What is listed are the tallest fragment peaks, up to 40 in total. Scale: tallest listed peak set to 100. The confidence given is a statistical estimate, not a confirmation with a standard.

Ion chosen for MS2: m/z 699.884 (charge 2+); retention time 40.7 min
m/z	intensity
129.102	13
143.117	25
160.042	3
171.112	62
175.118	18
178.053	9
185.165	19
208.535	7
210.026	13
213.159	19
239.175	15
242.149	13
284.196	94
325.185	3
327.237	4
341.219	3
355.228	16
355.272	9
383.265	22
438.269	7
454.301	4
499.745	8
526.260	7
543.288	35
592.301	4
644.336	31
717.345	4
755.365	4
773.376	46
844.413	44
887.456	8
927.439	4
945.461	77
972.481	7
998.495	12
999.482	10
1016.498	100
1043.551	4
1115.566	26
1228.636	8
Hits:
1. AVLVATAETPAAER (0.99)
Theoretical neutral mass: 1397.7514 Da
Intensity explained: 81%
Bond coverage: 9 of 13
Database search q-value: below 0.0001
Order not fixed by the main ion series: A1-V2, P10-E13
Fragment ions: y1 (175.12), y5 (543.29), y6 (644.34), y7 (773.38), y8 (844.41), y9 (945.46), y10 (1016.50), y11 (1115.57), b2 (171.11), b3 (284.20), b4 (383.27), b5 (454.30), y5-NH3 (526.26), y7-H2O (755.37), y10-H2O (998.50), y10-H2O++ (499.75), a2 (143.12), a4 (355.27), int VL-CO (185.17), int VL (213.16)

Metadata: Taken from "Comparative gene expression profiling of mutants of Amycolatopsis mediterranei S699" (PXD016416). Derived from Amycolatopsis mediterranei S699. Proteome profiling compares wild type Amycolatopsis mediterranei S699 with the mutant DCO#34, which produces 24-desmethylrifamycin B, at 42 h and 96 h of growth to study how rifamycin and its analog are made. A strain that does not produce the analog serves as negative control. Conditions of this sample: material: cells. The proteins underwent trypsin digestion. Data were collected on Q Exactive.